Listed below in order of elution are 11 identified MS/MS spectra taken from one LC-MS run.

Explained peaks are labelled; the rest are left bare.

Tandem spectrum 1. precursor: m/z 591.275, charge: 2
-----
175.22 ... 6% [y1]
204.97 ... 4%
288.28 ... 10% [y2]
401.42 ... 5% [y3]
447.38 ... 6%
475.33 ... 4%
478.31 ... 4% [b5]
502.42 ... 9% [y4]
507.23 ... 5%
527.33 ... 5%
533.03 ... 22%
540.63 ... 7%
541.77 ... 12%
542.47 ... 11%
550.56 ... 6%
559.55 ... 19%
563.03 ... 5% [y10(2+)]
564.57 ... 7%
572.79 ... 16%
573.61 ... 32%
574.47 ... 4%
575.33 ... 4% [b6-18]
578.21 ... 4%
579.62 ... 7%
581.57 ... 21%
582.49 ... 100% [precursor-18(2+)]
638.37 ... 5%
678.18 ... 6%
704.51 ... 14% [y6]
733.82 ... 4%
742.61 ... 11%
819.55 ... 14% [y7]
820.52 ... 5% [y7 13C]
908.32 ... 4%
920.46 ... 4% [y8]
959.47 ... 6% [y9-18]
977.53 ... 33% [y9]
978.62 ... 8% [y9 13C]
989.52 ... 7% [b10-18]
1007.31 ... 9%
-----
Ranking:
#1 GM(ox)GTDDSTLIR: 99%
Chemical formula: C46H80N14O20S

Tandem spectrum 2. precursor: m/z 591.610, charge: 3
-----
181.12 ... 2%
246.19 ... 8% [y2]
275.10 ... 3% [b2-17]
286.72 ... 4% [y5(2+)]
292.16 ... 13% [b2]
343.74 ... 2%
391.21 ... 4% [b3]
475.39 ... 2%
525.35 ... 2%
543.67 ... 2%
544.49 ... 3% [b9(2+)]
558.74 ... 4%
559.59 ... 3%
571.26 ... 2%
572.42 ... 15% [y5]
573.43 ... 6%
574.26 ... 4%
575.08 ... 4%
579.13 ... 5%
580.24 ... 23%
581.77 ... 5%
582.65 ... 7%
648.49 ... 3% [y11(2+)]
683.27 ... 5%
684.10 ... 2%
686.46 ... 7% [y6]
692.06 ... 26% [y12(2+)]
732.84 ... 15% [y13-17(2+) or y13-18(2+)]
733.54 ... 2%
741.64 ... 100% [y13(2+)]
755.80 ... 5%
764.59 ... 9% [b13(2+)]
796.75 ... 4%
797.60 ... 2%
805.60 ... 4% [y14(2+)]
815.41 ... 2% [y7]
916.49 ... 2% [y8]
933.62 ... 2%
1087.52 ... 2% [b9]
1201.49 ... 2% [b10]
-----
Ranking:
#1 YQVSIHETENPNDAR: 99%
Chemical formula: C74H113N23O28

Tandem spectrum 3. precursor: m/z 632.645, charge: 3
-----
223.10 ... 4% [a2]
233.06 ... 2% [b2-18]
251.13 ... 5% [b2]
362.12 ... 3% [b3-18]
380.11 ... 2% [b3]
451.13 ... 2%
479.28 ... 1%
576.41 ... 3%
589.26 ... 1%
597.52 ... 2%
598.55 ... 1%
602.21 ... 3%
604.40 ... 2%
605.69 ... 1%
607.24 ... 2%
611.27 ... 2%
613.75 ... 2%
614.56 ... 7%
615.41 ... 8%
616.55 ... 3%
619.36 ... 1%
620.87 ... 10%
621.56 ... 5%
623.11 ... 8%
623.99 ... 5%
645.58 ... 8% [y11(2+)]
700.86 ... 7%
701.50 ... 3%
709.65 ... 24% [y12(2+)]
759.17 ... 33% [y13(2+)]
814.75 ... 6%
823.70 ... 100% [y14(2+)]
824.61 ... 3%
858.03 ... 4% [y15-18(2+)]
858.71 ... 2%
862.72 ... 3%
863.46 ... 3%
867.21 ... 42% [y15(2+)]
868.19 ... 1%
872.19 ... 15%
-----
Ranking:
#1 YSEVQSQLVEEEEKAK: 99%
Chemical formula: C81H130N20O32

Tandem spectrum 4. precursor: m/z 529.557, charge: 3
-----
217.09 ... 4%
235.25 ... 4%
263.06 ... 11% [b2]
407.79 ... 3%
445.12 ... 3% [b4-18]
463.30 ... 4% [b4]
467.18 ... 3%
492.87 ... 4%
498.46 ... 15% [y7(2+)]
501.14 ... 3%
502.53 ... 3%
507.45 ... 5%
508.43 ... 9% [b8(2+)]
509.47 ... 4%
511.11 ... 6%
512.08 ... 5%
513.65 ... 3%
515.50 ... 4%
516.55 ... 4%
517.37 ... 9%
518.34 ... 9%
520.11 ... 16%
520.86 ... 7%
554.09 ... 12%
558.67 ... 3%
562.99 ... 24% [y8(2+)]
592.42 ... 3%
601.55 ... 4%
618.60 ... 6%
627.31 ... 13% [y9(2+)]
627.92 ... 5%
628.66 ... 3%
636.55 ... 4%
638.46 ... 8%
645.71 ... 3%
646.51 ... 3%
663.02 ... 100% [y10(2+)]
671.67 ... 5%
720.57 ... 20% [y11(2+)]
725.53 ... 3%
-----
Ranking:
#1 FDAEEFEM(ox)HPYR: 90%
Chemical formula: C71H95N17O23S

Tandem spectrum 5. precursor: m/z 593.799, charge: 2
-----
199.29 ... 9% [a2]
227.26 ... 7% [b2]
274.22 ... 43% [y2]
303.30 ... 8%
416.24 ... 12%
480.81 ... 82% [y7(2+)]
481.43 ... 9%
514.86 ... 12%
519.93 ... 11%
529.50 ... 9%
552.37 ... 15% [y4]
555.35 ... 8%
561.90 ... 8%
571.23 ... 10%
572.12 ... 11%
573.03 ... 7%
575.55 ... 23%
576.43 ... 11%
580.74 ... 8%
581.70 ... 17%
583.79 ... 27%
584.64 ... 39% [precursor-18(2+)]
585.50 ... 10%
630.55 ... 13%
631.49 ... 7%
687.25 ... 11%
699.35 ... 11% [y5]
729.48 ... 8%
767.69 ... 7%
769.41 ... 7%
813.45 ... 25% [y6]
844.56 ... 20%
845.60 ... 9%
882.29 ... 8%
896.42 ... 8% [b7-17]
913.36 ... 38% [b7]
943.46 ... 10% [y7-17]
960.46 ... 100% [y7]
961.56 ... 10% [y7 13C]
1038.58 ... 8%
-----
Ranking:
#1 LIFNM(ox)YDVR: 99%
Chemical formula: C54H83N13O15S

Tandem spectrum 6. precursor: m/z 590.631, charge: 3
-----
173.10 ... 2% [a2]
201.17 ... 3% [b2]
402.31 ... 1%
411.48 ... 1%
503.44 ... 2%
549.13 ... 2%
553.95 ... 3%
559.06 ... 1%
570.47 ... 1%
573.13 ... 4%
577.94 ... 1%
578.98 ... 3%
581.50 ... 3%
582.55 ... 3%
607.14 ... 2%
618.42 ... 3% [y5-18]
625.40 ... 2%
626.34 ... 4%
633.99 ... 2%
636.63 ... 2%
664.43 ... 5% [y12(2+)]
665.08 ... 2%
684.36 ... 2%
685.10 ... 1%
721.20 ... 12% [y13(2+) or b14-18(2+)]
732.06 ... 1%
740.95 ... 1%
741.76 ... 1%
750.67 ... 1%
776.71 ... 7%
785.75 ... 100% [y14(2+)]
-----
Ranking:
#1 TVELDDYLGGAPVQHR: 90%
Chemical formula: C77H120N22O26

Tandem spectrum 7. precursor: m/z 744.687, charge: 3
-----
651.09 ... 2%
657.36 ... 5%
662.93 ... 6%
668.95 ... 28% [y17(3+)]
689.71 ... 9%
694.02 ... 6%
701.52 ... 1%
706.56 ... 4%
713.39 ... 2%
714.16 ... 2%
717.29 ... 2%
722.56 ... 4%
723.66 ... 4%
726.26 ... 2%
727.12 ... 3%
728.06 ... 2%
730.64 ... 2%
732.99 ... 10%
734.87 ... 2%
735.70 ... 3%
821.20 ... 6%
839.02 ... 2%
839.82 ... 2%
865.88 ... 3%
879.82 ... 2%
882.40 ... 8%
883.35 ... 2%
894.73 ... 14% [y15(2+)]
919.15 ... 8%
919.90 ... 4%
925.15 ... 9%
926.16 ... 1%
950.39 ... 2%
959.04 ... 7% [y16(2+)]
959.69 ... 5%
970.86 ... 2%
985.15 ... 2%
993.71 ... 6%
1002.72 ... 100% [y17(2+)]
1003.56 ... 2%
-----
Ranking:
#1 DISEM(ox)SQEFQEAQKALYAK: 90%
Chemical formula: C96H150N24O35S

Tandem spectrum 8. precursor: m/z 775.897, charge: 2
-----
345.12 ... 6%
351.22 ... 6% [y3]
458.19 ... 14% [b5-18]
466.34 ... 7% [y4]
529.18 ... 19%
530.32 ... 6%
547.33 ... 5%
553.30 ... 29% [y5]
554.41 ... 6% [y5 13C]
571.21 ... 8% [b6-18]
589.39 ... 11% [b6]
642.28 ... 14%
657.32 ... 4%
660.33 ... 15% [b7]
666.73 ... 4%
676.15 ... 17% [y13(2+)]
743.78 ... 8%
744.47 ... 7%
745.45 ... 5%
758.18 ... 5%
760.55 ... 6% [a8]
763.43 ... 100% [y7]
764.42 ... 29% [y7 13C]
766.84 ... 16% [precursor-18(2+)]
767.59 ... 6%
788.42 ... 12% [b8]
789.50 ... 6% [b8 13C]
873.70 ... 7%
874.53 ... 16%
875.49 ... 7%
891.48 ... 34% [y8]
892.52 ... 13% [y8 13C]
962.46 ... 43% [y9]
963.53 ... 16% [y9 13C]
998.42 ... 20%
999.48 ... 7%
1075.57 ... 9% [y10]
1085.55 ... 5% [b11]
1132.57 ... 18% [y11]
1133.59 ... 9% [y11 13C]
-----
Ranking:
#1 ISFAGLAQPISDGM(ox)K: 99%
Chemical formula: C68H111N17O22S

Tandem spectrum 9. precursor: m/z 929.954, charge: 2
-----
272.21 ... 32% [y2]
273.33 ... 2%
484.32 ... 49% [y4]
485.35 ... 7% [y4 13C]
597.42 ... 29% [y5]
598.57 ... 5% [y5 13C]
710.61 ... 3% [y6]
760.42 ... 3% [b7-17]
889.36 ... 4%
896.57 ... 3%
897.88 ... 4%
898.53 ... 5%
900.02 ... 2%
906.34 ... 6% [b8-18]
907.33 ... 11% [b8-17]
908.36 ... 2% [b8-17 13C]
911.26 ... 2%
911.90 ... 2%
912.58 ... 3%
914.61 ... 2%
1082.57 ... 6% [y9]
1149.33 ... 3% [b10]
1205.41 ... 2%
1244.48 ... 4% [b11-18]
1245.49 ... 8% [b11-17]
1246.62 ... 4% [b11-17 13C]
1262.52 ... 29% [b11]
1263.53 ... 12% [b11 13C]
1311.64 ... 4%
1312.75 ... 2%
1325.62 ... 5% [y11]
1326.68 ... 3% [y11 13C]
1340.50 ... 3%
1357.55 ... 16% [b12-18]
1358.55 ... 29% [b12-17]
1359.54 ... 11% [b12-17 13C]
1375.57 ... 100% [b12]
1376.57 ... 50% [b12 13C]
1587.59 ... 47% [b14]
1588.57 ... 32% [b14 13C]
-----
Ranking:
#1 GLSFENEM(ox)PQLIPDPR: 90%
Chemical formula: C81H127N21O27S

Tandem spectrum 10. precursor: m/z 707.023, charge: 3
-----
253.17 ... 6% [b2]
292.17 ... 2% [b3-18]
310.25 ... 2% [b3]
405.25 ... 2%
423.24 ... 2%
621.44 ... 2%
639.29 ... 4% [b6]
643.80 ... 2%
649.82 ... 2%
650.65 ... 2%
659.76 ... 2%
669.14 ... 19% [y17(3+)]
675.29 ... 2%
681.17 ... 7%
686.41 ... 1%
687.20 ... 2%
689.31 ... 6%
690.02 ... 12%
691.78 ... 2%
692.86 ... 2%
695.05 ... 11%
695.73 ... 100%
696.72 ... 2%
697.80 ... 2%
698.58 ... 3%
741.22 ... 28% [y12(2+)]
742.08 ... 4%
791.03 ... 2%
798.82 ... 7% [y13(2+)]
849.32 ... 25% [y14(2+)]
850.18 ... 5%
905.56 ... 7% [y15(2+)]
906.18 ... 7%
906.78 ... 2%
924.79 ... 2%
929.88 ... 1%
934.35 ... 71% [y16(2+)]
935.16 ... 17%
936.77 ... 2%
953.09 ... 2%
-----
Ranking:
#1 DHGLTDYQTIRETFGLPR: 99%
Chemical formula: C93H143N27O30

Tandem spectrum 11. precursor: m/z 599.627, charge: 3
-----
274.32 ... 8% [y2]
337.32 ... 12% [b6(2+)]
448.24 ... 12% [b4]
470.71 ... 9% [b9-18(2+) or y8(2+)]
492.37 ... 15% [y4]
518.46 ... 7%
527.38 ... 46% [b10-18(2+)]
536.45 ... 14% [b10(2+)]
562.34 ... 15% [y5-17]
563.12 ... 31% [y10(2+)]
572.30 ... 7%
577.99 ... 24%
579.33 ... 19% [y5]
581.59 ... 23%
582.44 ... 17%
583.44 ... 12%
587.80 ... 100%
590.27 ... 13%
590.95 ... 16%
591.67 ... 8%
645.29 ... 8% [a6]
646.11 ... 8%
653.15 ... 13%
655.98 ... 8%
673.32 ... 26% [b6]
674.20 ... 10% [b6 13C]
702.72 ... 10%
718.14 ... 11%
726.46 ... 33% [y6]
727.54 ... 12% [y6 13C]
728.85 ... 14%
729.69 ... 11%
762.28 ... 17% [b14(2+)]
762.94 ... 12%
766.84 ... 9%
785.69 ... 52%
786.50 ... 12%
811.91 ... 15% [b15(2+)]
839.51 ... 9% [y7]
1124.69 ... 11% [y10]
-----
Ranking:
#1 M(ox)EGNPQPSTLFSFAVR: 99%
Chemical formula: C79H121N21O25S

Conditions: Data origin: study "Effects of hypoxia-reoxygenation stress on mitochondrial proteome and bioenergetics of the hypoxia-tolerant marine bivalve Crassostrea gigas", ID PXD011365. Sampled organism(s): Magallana gigas. Conditions of this sample: material: gill mitochondria. The peptides come from proteins digested with trypsin. The method of fragmentation was CID. Fragment tolerance: 0.5 m/z.